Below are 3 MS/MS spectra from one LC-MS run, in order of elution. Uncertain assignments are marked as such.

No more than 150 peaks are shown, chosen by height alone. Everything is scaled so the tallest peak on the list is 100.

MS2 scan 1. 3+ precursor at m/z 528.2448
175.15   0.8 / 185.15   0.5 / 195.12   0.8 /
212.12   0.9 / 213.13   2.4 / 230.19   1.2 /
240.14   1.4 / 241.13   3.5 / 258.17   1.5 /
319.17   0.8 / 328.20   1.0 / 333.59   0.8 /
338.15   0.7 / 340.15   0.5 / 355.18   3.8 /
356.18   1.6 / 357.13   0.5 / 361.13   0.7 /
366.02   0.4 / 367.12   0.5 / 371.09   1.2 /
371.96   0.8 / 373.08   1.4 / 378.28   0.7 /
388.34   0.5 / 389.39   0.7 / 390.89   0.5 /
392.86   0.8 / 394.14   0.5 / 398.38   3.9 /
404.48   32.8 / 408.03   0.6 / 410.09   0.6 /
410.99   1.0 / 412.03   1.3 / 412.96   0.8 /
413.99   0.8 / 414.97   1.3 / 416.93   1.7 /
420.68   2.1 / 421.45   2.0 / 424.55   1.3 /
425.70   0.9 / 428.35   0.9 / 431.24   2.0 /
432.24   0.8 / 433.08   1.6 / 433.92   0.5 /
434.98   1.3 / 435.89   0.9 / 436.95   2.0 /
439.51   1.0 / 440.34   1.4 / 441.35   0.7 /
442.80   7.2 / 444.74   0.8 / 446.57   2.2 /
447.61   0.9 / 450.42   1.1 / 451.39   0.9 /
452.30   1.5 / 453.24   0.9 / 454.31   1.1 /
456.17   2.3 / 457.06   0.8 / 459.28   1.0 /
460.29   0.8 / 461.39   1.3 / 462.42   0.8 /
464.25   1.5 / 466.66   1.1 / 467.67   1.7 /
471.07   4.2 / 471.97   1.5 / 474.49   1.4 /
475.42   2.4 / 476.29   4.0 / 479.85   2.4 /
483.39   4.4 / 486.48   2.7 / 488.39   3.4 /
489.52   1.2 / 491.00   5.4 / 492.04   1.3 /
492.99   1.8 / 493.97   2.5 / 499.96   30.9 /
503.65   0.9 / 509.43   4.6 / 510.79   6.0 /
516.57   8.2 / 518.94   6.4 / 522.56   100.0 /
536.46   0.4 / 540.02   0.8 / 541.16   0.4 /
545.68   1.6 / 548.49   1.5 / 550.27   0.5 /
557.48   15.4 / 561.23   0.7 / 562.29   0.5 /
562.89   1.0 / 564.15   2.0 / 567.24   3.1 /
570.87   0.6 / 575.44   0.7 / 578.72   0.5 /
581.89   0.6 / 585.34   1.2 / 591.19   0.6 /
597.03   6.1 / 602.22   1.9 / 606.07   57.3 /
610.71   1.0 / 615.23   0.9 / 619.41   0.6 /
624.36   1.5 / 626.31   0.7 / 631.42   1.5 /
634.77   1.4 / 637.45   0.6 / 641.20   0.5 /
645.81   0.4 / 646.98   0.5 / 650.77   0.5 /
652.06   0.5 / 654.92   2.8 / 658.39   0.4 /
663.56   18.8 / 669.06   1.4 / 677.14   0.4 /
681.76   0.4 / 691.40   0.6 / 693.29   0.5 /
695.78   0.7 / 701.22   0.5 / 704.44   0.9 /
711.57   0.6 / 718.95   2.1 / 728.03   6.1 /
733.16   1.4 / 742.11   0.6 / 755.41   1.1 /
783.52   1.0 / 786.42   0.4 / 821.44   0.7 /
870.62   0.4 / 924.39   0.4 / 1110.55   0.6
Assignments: 456.17 (y4); 420.68 (y7 2+ +VRE); 557.48 (y10 2+ +DGT); 606.07 (y11 2+ +P); 404.48 (y11 3+); 663.56 (y12 2+ +D); 728.03 (y13 2+ +E); 564.15 (b10 2+); 718.95 (y13-H2O 2+); 241.13 (b2-NH3); 355.18 (b3-H2O); 499.96 (y9 2+ or b9 2+); 522.56 (parent-H2O 3+); 457.06 (y4 M+1)
Match: QEDPDGTVREHGSR (99%)
Cleavages seen: 6 of 13

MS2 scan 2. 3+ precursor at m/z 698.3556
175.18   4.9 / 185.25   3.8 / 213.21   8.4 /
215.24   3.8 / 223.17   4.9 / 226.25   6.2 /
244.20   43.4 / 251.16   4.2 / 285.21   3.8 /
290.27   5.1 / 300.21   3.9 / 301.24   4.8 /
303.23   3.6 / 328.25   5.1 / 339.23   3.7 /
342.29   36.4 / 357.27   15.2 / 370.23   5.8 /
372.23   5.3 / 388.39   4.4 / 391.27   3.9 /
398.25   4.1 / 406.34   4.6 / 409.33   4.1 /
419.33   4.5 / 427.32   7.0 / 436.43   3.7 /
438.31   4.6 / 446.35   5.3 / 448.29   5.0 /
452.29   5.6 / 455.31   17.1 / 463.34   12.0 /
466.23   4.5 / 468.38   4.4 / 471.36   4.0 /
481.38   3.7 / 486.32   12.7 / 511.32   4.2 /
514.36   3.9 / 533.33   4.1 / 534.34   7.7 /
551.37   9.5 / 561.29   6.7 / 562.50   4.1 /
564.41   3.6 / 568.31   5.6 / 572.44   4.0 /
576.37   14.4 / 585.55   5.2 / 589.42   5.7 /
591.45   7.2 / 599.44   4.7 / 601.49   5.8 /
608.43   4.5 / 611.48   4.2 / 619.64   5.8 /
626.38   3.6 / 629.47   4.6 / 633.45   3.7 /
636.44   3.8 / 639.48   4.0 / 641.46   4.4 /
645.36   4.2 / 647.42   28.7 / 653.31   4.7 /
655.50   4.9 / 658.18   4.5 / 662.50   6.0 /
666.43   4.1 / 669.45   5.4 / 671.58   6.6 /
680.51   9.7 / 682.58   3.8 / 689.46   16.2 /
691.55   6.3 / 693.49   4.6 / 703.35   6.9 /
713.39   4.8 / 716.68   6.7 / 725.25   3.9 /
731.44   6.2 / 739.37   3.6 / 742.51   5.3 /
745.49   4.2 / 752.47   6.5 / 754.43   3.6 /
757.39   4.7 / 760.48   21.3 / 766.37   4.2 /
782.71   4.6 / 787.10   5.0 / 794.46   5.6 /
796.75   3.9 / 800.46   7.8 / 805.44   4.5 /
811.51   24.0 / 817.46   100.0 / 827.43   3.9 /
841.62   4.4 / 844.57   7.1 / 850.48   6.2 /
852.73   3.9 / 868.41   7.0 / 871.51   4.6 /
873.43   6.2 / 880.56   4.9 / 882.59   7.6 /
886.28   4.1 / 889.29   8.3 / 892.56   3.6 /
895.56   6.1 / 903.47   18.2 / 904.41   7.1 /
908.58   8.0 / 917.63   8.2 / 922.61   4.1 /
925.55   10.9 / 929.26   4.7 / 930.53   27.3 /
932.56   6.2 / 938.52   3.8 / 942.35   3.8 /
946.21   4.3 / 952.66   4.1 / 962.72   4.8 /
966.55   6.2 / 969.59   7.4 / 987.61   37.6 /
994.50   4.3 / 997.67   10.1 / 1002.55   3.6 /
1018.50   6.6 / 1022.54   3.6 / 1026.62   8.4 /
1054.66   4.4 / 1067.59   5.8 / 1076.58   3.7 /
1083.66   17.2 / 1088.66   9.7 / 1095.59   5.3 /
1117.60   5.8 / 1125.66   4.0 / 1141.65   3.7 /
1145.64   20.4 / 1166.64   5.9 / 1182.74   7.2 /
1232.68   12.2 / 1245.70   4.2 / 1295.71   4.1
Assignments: none made
Match: no confident match

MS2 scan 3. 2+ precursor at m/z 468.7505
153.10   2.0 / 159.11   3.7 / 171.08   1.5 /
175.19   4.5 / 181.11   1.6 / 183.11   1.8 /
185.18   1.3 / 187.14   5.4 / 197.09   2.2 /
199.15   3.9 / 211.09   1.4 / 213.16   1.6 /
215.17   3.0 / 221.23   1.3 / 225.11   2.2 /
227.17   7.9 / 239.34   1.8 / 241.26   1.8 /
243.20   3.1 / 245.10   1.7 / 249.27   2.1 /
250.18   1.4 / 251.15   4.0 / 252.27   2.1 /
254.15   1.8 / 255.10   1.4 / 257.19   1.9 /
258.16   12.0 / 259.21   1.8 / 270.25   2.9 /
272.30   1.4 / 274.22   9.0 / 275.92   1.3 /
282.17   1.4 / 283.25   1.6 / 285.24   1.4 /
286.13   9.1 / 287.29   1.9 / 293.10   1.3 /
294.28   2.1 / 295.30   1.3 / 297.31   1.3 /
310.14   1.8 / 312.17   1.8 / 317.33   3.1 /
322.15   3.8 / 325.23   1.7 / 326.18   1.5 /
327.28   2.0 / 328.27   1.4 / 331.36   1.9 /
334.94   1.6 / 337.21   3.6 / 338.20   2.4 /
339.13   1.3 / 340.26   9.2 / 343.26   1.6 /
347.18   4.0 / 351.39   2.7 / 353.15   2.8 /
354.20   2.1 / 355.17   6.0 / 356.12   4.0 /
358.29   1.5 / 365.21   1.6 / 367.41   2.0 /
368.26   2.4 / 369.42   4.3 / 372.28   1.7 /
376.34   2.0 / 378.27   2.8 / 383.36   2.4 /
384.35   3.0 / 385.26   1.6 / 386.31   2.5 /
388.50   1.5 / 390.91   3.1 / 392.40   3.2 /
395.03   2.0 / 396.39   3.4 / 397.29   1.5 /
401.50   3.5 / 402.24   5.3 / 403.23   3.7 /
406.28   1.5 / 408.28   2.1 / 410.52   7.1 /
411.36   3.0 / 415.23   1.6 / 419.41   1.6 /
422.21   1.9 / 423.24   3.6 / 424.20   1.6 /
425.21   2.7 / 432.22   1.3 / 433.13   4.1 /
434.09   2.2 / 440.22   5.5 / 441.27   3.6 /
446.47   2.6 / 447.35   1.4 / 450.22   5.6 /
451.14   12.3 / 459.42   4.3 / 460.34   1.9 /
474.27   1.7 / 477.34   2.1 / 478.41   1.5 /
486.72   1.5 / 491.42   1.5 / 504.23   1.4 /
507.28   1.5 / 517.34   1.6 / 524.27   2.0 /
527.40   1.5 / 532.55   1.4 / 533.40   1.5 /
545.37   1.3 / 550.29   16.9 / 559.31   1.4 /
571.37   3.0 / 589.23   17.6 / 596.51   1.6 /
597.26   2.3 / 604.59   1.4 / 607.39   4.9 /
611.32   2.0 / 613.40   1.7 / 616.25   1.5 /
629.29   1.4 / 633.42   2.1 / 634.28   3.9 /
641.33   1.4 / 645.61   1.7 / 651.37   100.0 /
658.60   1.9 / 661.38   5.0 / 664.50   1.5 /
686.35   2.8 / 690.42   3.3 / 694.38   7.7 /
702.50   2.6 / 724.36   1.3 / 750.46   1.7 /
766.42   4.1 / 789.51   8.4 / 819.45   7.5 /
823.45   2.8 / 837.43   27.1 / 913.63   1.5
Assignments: 175.19 (y1 +R); 274.22 (y2 +V); 403.23 (y3 +E); 550.29 (y4 +F); 651.37 (y5 +T); 837.43 (y6 +W); 286.13 (b2 +VW); 633.42 (y5-H2O); 634.28 (y5-NH3); 819.45 (y6-H2O); 258.16 (a2); 159.11 (W immonium)
Match: VWTFEVR (95%)
Cleavages seen: 6 of 6

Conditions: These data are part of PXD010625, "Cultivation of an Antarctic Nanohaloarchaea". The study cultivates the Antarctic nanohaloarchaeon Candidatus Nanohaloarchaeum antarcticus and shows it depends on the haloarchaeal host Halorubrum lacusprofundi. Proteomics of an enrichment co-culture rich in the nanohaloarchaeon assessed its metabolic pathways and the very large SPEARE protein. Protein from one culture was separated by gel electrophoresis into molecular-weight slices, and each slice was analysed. Recorded for this sample: run type: fraction series; organism: Candidatus Nanohaloarchaeum antarcticus with Halorubrum lacusprofundi (enrichment co-culture); material: cells (whole cell protein extract); extract: SDS-PAGE gel slice, in-gel trypsin digest; fraction: gel slice 95-175 kDa. For digestion, trypsin was used. Mass spectrometer used: Orbitrap Fusion Lumos. Fragment m/z values are accurate only to about 0.5.